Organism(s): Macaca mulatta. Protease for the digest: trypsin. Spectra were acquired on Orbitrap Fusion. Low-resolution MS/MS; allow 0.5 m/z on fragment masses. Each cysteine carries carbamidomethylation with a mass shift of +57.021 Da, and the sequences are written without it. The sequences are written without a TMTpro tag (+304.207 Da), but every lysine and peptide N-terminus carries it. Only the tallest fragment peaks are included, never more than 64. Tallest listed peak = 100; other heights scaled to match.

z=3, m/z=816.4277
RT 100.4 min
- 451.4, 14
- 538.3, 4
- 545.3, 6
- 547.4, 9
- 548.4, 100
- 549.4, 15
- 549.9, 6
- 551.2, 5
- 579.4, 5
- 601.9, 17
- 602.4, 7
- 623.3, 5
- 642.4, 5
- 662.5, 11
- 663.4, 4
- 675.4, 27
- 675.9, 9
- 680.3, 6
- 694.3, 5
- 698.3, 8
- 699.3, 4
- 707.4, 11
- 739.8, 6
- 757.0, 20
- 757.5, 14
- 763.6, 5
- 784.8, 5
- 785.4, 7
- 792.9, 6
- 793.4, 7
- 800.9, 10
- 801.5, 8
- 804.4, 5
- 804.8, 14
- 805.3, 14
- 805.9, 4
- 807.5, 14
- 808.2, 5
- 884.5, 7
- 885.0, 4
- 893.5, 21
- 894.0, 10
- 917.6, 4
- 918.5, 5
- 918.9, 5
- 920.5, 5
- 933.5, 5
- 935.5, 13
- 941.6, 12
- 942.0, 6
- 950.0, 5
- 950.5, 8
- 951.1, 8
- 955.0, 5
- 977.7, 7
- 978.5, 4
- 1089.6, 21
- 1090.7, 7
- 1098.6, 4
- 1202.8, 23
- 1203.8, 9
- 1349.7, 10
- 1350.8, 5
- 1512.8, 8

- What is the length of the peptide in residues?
  Number of residues: 16.

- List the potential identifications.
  {"TWDPEGVIFYGDTNPK": "99%"}

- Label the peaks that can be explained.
  451.4 y1, 548.4 y2, 549.4 y2 M+1, 549.9 y7 2+, 601.9 b8 2+, 623.3 y8 2+, 662.5 y3, 663.4 y3 M+1, 675.4 b9 2+, 707.4 b3, 757.0 b10 2+, 763.6 y4, 785.4 b11 2+, 804.4 b4, 884.5 b13-H2O 2+, 893.5 b13 2+, 917.6 y6-H2O, 918.5 y6-NH3, 933.5 b5, 935.5 y6, 941.6 b14-H2O 2+, 950.5 b14 2+, 1089.6 b7, 1090.7 b7 M+1, 1098.6 y7, 1202.8 b8, 1203.8 b8 M+1, 1349.7 b9, 1350.8 b9 M+1, 1512.8 b10

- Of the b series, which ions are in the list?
  b3, b4, b5, b7, b8, b9, b10, b11, b13 and b14.

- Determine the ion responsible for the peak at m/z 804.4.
  m/z 804.4 corresponds to b4, i.e. the first 4 residues (TWDP), charge 1+.

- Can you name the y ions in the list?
  y1, y2, y3, y4, y6, y7 and y8.